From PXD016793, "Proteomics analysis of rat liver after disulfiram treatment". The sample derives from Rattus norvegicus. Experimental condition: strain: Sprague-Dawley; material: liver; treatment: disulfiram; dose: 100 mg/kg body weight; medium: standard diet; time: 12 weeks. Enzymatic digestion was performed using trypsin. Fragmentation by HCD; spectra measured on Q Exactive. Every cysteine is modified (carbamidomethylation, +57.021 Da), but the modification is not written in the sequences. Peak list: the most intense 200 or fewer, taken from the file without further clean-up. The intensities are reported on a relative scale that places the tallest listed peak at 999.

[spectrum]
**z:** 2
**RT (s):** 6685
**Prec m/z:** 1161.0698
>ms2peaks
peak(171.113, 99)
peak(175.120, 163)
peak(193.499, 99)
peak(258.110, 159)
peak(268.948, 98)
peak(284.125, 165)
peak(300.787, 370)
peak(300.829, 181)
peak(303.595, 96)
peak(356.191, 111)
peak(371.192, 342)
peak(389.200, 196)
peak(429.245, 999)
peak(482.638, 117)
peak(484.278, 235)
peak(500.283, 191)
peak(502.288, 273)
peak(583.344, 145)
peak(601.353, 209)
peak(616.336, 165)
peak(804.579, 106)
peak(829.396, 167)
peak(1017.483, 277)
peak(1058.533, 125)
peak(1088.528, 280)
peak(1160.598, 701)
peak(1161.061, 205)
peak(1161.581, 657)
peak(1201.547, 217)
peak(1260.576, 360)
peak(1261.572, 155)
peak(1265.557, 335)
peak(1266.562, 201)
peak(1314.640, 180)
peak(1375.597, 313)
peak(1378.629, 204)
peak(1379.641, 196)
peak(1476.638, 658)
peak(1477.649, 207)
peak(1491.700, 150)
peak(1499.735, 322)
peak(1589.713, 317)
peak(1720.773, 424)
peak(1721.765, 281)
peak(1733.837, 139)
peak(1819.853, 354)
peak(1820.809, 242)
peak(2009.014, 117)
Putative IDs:
- STSILVMLTDGDANTGESRPEK (highly likely, 90%)
Elemental formula: C95H161N27O38S
Monoisotopic mass: 2320.1217 Da
Mass error: +1.5 ppm
Explained intensity: 45%
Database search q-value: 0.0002
Taxon: Rattus norvegicus
Measured neutral mass: 2320.125 Da
Marked peaks:
- y14, 1476.638
- y16, 1720.773
- y12, 1260.576
- y17, 1819.853
- b4-H2O, 371.192
- y15, 1589.713
- y13, 1375.597
- y16 isotope, 1721.765
- y10, 1088.528
- y9, 1017.483
- b5, 502.288
- b5-H2O, 484.278
- b6, 601.353
- y14 isotope, 1477.649
- precursor^2, 1161.061
- b4, 389.200
- y5, 616.336
- b3-H2O, 258.110
- y12 isotope, 1261.572
- b6-H2O, 583.344